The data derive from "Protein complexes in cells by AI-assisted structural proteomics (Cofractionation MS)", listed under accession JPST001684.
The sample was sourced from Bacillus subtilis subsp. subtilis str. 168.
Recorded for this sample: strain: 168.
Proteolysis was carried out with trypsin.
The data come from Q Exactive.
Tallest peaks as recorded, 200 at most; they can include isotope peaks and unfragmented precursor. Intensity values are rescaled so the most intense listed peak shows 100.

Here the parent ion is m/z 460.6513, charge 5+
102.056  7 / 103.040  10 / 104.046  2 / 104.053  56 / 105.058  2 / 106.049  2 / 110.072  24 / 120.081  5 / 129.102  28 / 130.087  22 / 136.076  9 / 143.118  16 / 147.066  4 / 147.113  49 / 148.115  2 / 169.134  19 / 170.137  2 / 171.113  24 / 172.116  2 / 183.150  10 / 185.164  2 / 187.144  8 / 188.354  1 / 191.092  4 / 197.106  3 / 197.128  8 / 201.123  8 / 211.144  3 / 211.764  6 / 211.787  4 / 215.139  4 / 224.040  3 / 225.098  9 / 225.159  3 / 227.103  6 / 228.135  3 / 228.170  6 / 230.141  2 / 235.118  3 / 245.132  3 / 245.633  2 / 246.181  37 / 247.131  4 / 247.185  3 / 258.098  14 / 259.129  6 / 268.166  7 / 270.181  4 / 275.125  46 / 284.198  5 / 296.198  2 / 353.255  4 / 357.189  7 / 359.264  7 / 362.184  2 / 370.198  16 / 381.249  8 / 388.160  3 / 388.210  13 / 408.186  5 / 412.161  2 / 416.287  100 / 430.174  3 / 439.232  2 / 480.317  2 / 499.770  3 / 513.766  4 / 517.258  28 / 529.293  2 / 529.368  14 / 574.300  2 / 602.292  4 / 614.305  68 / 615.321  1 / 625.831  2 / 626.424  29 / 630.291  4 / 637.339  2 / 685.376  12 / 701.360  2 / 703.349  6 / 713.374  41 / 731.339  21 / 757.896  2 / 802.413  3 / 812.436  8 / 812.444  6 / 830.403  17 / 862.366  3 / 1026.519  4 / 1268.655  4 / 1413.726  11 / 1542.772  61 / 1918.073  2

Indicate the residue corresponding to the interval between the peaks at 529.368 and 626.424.
The residue matching the gap of 97.056 is proline (P), residue mass 97.053.

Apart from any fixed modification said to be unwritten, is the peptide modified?
No modifications to list.

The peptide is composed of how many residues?
Length: 20 residues.

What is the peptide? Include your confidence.
HHIEPVVTISHYEMPLGLVK (confidence 99%)

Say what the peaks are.
147.113 y1, 246.181 y2, 359.264 y3, 416.287 y4, 529.368 y5, 626.424 y6, 637.339 y11^2, 275.125 b2, 388.210 b3, 259.129 b4^2, 614.305 b5, 713.374 b6, 357.189 b6^2, 812.444 b7, 625.831 b11^2, 1413.726 b12, 1542.772 b13, 129.102 y1-H2O, 130.087 y1-NH3, 228.170 y2-H2O, 370.198 b3-H2O, 247.131 a2, 685.376 a6, 143.118 LG-CO internal, 169.134 PV-CO internal, 171.113 LG internal, 183.150 PL-CO internal, 187.144 TI-CO internal, 197.128 PV internal, 201.123 VT internal, 211.144 PL internal, 215.139 TI internal, 225.098 SH internal, 227.103 EP internal, 268.166 PLG internal, 270.181 GLV internal, 284.198 LGL internal, 296.198 PVV internal, 381.249 PLGL internal, 388.160 SHY internal, 412.161 HYE-H2O internal, 430.174 HYE internal, 439.232 TISH internal, 480.317 PLGLV internal, 102.056 imm E, 104.053 imm M, 110.072 imm H, 136.076 imm Y, 105.058 imm M 13C, 148.115 y1 13C, 170.137 PV-CO internal 13C, 172.116 LG internal 13C, 247.185 y2 13C

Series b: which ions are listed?
b2, b3, b4, b5, b6, b7, b11, b12 and b13.